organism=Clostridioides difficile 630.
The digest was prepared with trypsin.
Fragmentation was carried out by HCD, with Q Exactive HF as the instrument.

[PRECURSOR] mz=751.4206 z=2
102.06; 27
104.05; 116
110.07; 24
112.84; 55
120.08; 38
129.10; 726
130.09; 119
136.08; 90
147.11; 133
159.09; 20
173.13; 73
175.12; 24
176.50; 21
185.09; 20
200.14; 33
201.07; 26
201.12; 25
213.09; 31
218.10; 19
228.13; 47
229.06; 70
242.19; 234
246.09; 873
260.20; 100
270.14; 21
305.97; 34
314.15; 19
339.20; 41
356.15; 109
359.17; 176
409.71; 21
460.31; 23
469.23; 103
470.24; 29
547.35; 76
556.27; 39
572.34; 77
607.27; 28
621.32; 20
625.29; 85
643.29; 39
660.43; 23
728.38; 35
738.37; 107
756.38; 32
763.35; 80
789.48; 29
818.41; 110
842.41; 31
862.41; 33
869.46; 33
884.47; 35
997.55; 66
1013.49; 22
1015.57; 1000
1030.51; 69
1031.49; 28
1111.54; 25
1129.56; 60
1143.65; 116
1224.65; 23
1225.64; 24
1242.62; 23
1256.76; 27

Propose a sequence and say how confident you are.
MNLKPEEISSIIK (99%)

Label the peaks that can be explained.
102.06 is immonium E; 104.05 is immonium M; 129.10 is y1-H2O; 130.09 is y1-NH3; 147.11 is y1; 173.13 is internal IS-CO; 200.14 is internal NL-CO; 201.12 is internal IS; 218.10 is a2; 228.13 is internal NL; 229.06 is b2-NH3; 242.19 is y2-H2O; 246.09 is b2; 260.20 is y2; 356.15 is internal PEE; 359.17 is b3; 460.31 is y4; 469.23 is internal PEEI; 470.24 is b4-NH3; 547.35 is y5; 556.27 is b10-H2O²⁺; 572.34 is y10²⁺; 660.43 is y6; 789.48 is y7; 842.41 is b7; 997.55 is y9-H2O; 1015.57 is y9; 1111.54 is b10-H2O; 1129.56 is b10; 1143.65 is y10; 1224.65 is b11-H2O; 1242.62 is b11; 1256.76 is y11

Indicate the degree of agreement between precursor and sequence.
Calculated m/z: 751.4184; error: +3.0 ppm.

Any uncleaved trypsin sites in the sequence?
No site was missed.

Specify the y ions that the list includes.
y1, y2, y4, y5, y6, y7, y9, y10 and y11.

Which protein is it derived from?
ATP synthase subunit alpha (atpA, Q180W8), residues 1 to 13.